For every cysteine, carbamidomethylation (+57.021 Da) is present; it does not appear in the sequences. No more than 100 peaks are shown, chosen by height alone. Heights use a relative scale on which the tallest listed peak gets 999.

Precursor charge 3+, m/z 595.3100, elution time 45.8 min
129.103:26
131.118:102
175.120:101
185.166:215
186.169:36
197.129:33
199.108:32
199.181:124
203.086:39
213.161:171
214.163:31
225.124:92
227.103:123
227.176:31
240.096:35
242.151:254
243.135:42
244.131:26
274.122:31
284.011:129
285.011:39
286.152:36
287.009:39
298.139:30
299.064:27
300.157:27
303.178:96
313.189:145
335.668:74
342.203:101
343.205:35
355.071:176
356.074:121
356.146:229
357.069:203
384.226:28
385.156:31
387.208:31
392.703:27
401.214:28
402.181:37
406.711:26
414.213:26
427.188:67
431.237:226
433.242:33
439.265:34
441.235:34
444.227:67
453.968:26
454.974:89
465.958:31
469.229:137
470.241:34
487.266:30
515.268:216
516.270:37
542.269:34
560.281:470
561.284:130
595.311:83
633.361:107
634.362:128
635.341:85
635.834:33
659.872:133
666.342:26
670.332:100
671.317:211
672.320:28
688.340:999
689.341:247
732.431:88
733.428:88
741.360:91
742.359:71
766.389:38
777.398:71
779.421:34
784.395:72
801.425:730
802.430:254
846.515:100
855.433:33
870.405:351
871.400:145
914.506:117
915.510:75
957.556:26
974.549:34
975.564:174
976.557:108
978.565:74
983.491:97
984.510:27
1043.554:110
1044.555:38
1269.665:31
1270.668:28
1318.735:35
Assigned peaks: 175.120 (y1 +R), 303.178 (y2 +Q), 431.237 (y3 +Q), 560.281 (y4 +E), 688.340 (y5 +Q), 801.425 (y6 +L), 401.214 (y6++), 914.506 (y7 +I), 1043.554 (y8 +E), 242.151 (b2 +LQ), 313.189 (b3 +A), 444.227 (b4 +M), 515.268 (b5 +A), 741.360 (b7 +PE), 870.405 (b8 +E), 983.491 (b9 +I), 286.152 (y2-NH3), 414.213 (y3-NH3), 542.269 (y4-H2O), 670.332 (y5-H2O), 671.317 (y5-NH3), 335.668 (y5-H2O++), 784.395 (y6-NH3), 392.703 (y6-NH3++), 225.124 (b2-NH3), 595.311 (precursor+++), 199.108 (internal PE-CO), 199.181 (internal IL-CO), 203.086 (internal AM), 227.103 (internal PE), 227.176 (internal IL), 243.135 (internal EI), 274.122 (internal AMA), 298.139 (internal APE), 356.146 (internal PEE), 402.181 (internal QAMA), 469.229 (internal PEEI), 516.270 (b5 iso1), 561.284 (y4 iso1), 672.320 (y5-NH3 iso1), 689.341 (y5 iso1), 742.359 (b7 iso1), 802.430 (y6 iso1), 915.510 (y7 iso1), 1044.555 (y8 iso1)
Interpretation: LQAMAPEEILQEQQR
Posterior probability: 99%
Modifications: none
Chemical formula: C75H126N22O26S
Calculated monoisotopic mass: 1782.8934 Da
Share of listed intensity explained: 64%
Cleavages seen: 12 of 14
Measured neutral mass: 1782.908 Da
Order taken from the database: L1-Q2, P6-E7

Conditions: The sample derives from Homo sapiens. Digestion of the proteins employed trypsin. Fragmentation mode: HCD.